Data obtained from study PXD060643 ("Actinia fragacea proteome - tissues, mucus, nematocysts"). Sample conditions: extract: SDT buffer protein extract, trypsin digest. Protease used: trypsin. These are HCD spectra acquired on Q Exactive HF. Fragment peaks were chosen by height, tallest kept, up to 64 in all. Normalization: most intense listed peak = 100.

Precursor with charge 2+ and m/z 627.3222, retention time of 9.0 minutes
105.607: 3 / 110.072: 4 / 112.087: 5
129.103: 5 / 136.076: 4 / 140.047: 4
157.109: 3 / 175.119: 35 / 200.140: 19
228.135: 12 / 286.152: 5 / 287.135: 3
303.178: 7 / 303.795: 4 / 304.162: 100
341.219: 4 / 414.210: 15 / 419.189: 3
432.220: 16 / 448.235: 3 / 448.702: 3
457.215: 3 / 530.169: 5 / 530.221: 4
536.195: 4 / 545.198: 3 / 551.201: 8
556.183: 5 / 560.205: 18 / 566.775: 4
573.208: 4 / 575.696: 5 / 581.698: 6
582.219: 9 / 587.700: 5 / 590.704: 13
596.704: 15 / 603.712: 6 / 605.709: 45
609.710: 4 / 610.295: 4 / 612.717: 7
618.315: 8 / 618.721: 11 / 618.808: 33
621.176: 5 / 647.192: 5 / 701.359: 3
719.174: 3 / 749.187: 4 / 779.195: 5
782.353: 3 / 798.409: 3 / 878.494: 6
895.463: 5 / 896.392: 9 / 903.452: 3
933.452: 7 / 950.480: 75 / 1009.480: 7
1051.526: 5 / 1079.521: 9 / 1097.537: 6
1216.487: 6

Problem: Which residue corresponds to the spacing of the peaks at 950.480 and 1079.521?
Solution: The peaks are 129.041 apart, matching glutamate (E) with residue mass 129.043.

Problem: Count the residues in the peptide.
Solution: Residues: 10.

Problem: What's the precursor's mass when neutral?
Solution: Subtract 1.00728 from the m/z and multiply the result by 2: 1252.630 Da.

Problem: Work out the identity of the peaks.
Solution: 175.12 (y1 +R); 304.16 (y2 +E); 419.19 (y3 +D); 457.22 (y7(2+)); 228.14 (b2 +NL); 341.22 (b3 +L); 950.48 (b8); 1079.52 (b9 +E); 157.11 (y1-18); 286.15 (y2-18); 287.14 (y2-17); 782.35 (y6-17); 896.39 (y7-17); 448.70 (y7-17(2+)); 1009.48 (y8-17); 933.45 (b8-17); 200.14 (a2); 1051.53 (a9); 618.32 (p-18(2+)); 618.81 (p-17(2+)); 110.07 (H immonium); 112.09 (R-17 immonium)

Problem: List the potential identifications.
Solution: {"NLLNSHRDER": 0.98}

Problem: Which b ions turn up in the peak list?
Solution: b2, b3, b8 and b9.

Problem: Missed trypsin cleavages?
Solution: 1 left uncut: after R7.

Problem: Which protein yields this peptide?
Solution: Major antigen-like (LOC116302482, A0A6P8ILJ0, Actinia tenebrosa), residues 1479 to 1488.